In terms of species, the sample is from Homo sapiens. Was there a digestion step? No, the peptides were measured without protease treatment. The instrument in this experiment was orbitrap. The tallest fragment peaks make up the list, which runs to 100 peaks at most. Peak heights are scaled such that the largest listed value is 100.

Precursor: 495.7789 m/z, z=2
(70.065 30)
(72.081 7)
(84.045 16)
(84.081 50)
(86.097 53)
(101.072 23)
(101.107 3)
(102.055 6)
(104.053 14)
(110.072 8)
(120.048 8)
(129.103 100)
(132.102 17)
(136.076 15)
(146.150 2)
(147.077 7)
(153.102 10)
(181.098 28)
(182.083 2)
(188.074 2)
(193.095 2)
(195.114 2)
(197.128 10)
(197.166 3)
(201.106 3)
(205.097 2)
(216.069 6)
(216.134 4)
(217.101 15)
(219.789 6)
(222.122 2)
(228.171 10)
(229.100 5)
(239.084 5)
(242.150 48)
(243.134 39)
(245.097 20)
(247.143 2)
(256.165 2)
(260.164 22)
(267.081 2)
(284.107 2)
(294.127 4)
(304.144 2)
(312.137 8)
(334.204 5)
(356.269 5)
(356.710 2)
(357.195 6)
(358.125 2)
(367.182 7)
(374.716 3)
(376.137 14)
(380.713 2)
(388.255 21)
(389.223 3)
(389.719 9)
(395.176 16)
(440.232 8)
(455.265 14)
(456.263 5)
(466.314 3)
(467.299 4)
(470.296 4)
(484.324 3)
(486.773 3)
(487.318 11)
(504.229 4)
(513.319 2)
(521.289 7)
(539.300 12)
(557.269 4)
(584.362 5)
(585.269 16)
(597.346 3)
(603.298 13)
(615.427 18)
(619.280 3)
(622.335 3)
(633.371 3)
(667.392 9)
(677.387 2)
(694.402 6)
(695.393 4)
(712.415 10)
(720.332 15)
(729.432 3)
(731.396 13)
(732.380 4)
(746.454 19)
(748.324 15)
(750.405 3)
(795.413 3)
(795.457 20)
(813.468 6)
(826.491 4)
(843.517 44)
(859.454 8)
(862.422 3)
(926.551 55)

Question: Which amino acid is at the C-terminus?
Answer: L/I, that is, leucine or isoleucine.

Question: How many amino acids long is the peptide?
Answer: It has 8 residues.

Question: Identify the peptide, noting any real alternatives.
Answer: {"M[Oxidation]PMKVKQL": 0.99}

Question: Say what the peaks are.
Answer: 70.065 -> imm. P, 72.081 -> imm. V, 84.045 -> imm. Q-NH3, 84.081 -> imm. K-NH3, 86.097 -> imm. L/I, 101.072 -> imm. Q, 101.107 -> imm. K, 104.053 -> imm. M, 120.048 -> a1, 132.102 -> y1, 181.098 -> b2-CH4SO, 217.101 -> a2, 242.150 -> y2-H2O, 243.134 -> y2-NH3, 245.097 -> b2, 260.164 -> y2, 312.137 -> b3-CH4SO, 356.269 -> KVK internal, 357.195 -> b6-H2O++, 358.125 -> b3-H2O, 376.137 -> b3, 388.255 -> y3, 440.232 -> b4-CH4SO, 456.263 -> PMKV internal, 470.296 -> y4-NH3, 484.324 -> KVKQ internal, 486.773 -> precursor-H2O++, 487.318 -> y4, 504.229 -> b4, 539.300 -> b5-CH4SO, 584.362 -> PMKVK internal, 603.298 -> b5, 615.427 -> y5, 712.415 -> PMKVKQ internal, 729.432 -> y6-NH3, 731.396 -> b6, 746.454 -> y6, 795.457 -> b7-CH4SO, 826.491 -> y7-NH3, 843.517 -> y7, 859.454 -> b7